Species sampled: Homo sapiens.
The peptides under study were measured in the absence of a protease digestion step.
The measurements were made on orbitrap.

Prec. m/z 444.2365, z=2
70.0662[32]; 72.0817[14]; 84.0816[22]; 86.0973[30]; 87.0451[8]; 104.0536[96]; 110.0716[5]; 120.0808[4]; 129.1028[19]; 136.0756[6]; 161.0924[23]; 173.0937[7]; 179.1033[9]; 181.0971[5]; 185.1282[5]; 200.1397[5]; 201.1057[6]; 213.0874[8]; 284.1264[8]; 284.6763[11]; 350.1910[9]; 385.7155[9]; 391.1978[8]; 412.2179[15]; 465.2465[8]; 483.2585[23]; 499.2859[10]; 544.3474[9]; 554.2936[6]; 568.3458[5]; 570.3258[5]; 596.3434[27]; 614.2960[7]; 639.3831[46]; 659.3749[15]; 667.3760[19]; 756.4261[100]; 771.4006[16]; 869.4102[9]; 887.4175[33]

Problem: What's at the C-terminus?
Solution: A (alanine).

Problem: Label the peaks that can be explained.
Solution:
ion	m/z
imm(P)	70.0662
imm(K-NH3)	84.0816
imm(L/I)	86.0973
imm(M)	104.0536
y2	161.0924
internal-AI	185.1282
internal-AK	200.1397
a2	201.1057
internal-PD	213.0874
internal-PDA	284.1264
b8-NH3²⁺	391.1978
internal-PDAK	412.2179
internal-PDAKA	483.2585
y6	544.3474
internal-PDAKAI	596.3434
b6	614.2960
y7	659.3749
y8	756.4261

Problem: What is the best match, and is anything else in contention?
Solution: MPDAKAIAA
Confidence: 0.99

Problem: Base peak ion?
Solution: m/z: 756.4261 | Ion: y8 | Description: the last 8 residues (PDAKAIAA), charge 1+

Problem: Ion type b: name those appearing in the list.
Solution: b6.